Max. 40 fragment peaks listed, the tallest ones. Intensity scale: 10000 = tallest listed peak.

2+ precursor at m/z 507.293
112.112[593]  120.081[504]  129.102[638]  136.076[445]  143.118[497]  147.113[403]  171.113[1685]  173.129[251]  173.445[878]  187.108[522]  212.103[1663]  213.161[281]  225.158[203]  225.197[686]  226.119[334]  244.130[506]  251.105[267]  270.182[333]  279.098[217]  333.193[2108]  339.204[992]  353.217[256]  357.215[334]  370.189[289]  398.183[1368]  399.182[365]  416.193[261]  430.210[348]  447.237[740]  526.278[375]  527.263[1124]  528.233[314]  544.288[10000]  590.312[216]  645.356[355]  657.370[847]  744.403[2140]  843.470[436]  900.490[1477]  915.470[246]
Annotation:
544.288 → y_4
744.403 → y_6
333.193 → y_2
171.113 → b_2
212.103 → internal PN
900.490 → y_8
398.183 → internal PNW
527.263 → y_4-NH3
339.204 → b_4-H2O
657.370 → y_5
447.237 → y_3
129.102 → y_1-H2O
187.108 → internal VS
244.130 → internal GVS
143.118 → a_2
843.470 → y_7
147.113 → y_1
526.278 → y_4-H2O
430.210 → y_3-NH3
226.119 → internal GVS-H2O
357.215 → b_4
270.182 → b_3
Peptide matches: {"LGVSIPNWK": 0.99}
Backbone bonds with an ion: 8 of 8
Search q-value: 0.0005
Protein: dTDP-4-dehydrorhamnose reductase (rfbD, D5RFH7)
Neutral mass: 1012.571 Da
Residues whose order the peaks leave open: none

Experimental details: Source species: Fusobacterium nucleatum subsp. nucleatum ATCC 23726. The sample: strain: ATCC 23726. The peptides come from proteins digested with trypsin. Mass spectrometer Orbitrap Fusion, fragmentation HCD.